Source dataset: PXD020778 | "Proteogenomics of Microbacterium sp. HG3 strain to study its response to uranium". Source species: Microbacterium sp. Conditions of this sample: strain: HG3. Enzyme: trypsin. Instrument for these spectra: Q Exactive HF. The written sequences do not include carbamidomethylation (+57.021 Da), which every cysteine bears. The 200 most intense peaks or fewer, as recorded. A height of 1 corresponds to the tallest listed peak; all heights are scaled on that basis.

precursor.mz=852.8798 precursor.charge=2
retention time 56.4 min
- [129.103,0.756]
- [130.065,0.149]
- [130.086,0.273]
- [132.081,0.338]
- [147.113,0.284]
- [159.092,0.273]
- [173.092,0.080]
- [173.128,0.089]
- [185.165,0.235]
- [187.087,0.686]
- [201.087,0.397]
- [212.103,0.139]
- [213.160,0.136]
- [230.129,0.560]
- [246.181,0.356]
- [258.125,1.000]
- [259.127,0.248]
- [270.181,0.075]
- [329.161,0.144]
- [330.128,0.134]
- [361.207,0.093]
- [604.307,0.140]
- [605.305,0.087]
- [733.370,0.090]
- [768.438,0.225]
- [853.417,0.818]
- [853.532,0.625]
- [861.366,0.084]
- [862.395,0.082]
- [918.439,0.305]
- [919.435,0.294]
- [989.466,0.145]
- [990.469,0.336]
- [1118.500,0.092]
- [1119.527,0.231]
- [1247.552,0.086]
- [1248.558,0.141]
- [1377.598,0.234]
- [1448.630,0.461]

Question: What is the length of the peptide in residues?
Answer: Its length is 15 residues.

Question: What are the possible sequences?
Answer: AWAEEEAGEQGWDVK
How sure: 0.99
Runners-up: nothing close

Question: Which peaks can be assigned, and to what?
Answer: 129.10 (y1-H2O), 130.09 (y1-NH3), 147.11 (y1), 159.09 (immonium W), 173.09 (internal-AE-CO), 201.09 (internal-AE), 230.13 (a2), 246.18 (y2), 258.13 (b2), 259.13 (b2 isotope), 329.16 (b3), 330.13 (internal-AEE), 361.21 (y3), 604.31 (y5), 605.31 (y5 isotope), 918.44 (y8), 919.44 (y8 isotope), 989.47 (y9), 1118.50 (y10), 1247.55 (y11)

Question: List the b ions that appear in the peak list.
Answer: b2 and b3.

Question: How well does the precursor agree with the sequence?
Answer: Calculation gives m/z 852.8786, hence an error of +1.4 ppm.